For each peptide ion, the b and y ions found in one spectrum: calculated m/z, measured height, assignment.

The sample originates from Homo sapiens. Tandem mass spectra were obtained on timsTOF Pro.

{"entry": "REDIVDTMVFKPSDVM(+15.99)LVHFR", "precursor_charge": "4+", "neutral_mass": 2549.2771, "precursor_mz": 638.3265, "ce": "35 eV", "peaks": {"459.2549": [999, "y7 2+"], "817.3981": [985, "b14 2+"], "728.3574": [879, "b6"], "866.9324": [774, "b15 2+"], "560.2844": [739, "y9 2+"], "672.8583": [725, "y11 2+"], "514.2620": [676, "b4"], "818.4341": [626, "y6"], "415.2061": [570, "b7 2+"], "558.3147": [528, "y4"], "530.2606": [514, "b9 2+"], "829.4050": [514, "b7"], "608.8108": [506, "y10 2+"], "746.3925": [500, "y12 2+"], "940.4501": [492, "b16 2+"], "401.1779": [464, "b3"], "671.3987": [457, "y5"], "459.2463": [450, "y3"], "613.3304": [429, "b5"], "960.4455": [408, "b8"], "1119.5615": [387, "y9"], "1059.5139": [317, "b9"], "1216.6143": [141, "y10"]}}

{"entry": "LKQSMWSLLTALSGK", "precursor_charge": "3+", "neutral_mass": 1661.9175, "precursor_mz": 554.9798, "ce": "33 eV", "peaks": {"689.4192": [999, "y7"], "576.3351": [992, "y6"], "457.2769": [938, "b4"], "588.3174": [671, "b5"], "370.2449": [650, "b3"], "404.2504": [575, "y4"], "291.1663": [561, "y3"], "242.1863": [547, "b2"], "861.4287": [527, "b7"], "889.5353": [500, "y9"], "974.5128": [335, "b8"], "475.2875": [192, "y5"]}}

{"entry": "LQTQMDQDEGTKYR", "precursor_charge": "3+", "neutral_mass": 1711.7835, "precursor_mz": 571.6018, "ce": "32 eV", "peaks": {"556.2543": [999, "y9 2+"], "242.1499": [961, "b2"], "624.3464": [679, "y5"], "996.4745": [610, "y8"], "960.4091": [595, "b8"], "1242.5419": [557, "y10"], "466.2773": [465, "y3"], "1111.5015": [442, "y9"], "753.3890": [420, "y6"], "868.4159": [397, "y7"]}}

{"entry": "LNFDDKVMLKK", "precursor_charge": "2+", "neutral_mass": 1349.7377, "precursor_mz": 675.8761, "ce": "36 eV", "peaks": {"275.2078": [999, "y2"], "228.1343": [919, "b2"], "605.2566": [919, "b5"], "1123.6180": [897, "y9"], "1204.6394": [885, "b10"], "963.4604": [863, "b8"], "1237.6609": [726, "y10"], "1076.5444": [670, "b9"]}}

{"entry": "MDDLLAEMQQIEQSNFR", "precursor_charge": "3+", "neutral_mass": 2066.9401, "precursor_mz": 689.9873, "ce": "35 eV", "peaks": {"322.1874": [999, "y2"], "640.8062": [696, "y10 2+"], "651.3209": [696, "y5"], "788.3495": [639, "b7"], "588.2698": [581, "b5"], "780.3635": [557, "y6"], "523.2623": [549, "y4"], "893.4476": [532, "y7"], "447.2274": [467, "y7 2+"], "659.3069": [459, "b6"], "1021.5062": [418, "y8"], "1288.5912": [393, "b11"], "475.1857": [360, "b4"], "362.1017": [90, "b3"], "1280.6052": [74, "y10"]}}

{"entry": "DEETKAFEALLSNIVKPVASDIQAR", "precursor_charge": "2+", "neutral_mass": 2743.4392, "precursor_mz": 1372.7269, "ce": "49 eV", "peaks": {"487.2987": [999, "y4"], "1410.8064": [460, "y13"], "1561.7744": [405, "b14"], "1334.6475": [320, "b12"], "1448.6903": [300, "b13"], "1183.6793": [290, "y11"], "1296.7634": [245, "y12"], "602.3256": [175, "y5"]}}

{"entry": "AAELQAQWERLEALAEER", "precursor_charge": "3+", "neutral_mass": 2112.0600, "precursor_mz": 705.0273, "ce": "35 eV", "peaks": {"800.9075": [999, "y13 2+"], "1021.5187": [830, "y17 2+"], "864.9368": [785, "y14 2+"], "986.0002": [767, "y16 2+"], "504.2412": [669, "y4"], "608.3200": [660, "y10 2+"], "765.3890": [571, "y12 2+"], "921.4789": [508, "y15 2+"], "712.3624": [464, "b7"], "617.3253": [455, "y5"], "688.3624": [384, "y6"], "584.3038": [348, "b6"], "701.3597": [339, "y11 2+"], "385.2082": [303, "b4"]}}

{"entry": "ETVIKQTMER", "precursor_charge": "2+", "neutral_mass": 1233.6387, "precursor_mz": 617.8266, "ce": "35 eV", "peaks": {"536.2497": [999, "y4"], "231.0975": [886, "b2"], "664.3083": [762, "y5"], "792.4033": [598, "y6"], "905.4873": [577, "y7"], "1004.5557": [433, "y8"]}}

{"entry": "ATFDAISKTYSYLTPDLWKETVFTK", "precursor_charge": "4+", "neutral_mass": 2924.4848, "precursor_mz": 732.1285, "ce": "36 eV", "peaks": {"724.3876": [999, "y6"], "834.4356": [999, "b8"], "732.8903": [949, "y12 2+"], "519.7845": [932, "y8 2+"], "682.3665": [856, "y11 2+"], "1046.5355": [806, "y17 2+"], "593.2930": [781, "b11 2+"], "395.2289": [630, "y3"], "1185.5786": [630, "b11"], "1038.5619": [554, "y8"], "1303.6731": [479, "y22 2+"], "789.4323": [453, "y13 2+"], "619.3086": [445, "b6"], "1464.7733": [445, "y12"], "914.4800": [437, "y15 2+"], "935.4833": [403, "b9"], "506.2245": [395, "b5"], "1363.7256": [378, "y11"], "435.1874": [294, "b4"]}}